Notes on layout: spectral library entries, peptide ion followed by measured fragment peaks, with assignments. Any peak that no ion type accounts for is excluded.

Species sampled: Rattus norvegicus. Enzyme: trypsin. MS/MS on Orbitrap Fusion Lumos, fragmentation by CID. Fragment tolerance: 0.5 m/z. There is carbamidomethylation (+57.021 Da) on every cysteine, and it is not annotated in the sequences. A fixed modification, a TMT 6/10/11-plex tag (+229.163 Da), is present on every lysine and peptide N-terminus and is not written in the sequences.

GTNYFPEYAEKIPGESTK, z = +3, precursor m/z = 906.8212
564.35 89 y3+
659.54 140 y8++
665.33 77 b4+
723.86 42 y9++
759.44 61 y10++
812.40 169 b5+
841.12 112 y11++
847.48 999 y6+
848.49 137 y6+ 13C
880.09 690 b11++
936.41 676 b12++
954.10 223 y13++
960.58 89 y7+
1027.62 87 y14++
1038.54 85 b7+
1078.15 139 b15++
1109.08 47 y15++
1121.72 39 b16++
1201.63 43 b8+
1401.66 95 b10+
Est. probability: 0.99

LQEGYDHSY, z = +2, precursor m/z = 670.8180
269.09 26 y2+
343.22 16 b1+
388.16 44 y3-H2O+
406.18 59 y3+
471.29 27 b2+
521.24 24 y4+
536.78 477 b7++
571.31 180 b8-H2O++
580.27 659 b8++
600.34 75 b3+
661.82 999 prec-H2O++
741.30 34 y6+
820.40 108 b5+
935.53 484 b6+
1072.50 73 b7+
Est. probability: 0.99

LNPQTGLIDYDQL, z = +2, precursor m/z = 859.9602
375.03 207 y3+
457.19 588 b2+
653.15 234 y5+
766.26 308 y6+
783.50 709 b5+
850.89 999 prec-H2O++
936.52 389 y8+
953.59 237 b7+
1066.69 807 b8+
1181.90 270 b9+
1262.67 538 y11+
1344.67 250 b10+
1376.58 188 y12+
1459.58 338 b11+
Est. probability: 0.99

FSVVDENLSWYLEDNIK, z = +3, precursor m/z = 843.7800
376.27 678 y1+
489.35 161 y2+
567.27 137 b8++
602.05 115 b9-H2O++
603.36 199 y3+
655.58 86 y8++
662.40 80 b4+
694.91 475 b10-H2O++
701.40 81 y4-NH3+
704.01 117 b10++
718.47 248 y4+
785.34 307 b11++
829.49 99 y5-H2O+
830.41 131 y5-NH3+
943.58 117 y6-NH3+
960.56 214 y6+
961.58 86 y6+ 13C
1077.55 999 b16++ or y16++
1123.61 144 y7+
1124.66 78 y7+ 13C
1133.62 202 b8+
1134.63 116 b8+ 13C
1202.64 151 b9-H2O+
1220.64 145 b9+
1221.65 81 b9+ 13C
1406.74 180 b10+
1407.76 118 b10+ 13C
1569.80 77 b11+
Est. probability: 0.99

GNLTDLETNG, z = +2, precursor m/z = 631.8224
274.14 99 y3-NH3+
291.10 71 y3+
403.16 42 y4-NH3+
420.13 54 y4+
514.32 41 b3+
623.05 999 prec-H2O++
730.34 88 b5+
843.45 234 b6+
972.53 520 b7+
973.42 28 b7+ 13C
1055.49 23 b8-H2O+
1073.61 194 b8+
Est. probability: 0.99

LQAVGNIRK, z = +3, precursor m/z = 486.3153
315.24 113 a1+
343.18 281 b1+
376.18 816 y1+
377.11 187 y1+ 13C
471.18 216 b2+
480.37 817 prec-H2O+++
515.31 446 y2-NH3+
541.30 364 b8++
542.30 788 b3+
557.96 999 y8++
628.42 176 y3-NH3+
641.44 741 b4+
642.40 141 b4+ 13C
698.43 216 b5+
799.49 150 y5-NH3+
812.39 245 b6+
Est. probability: 0.99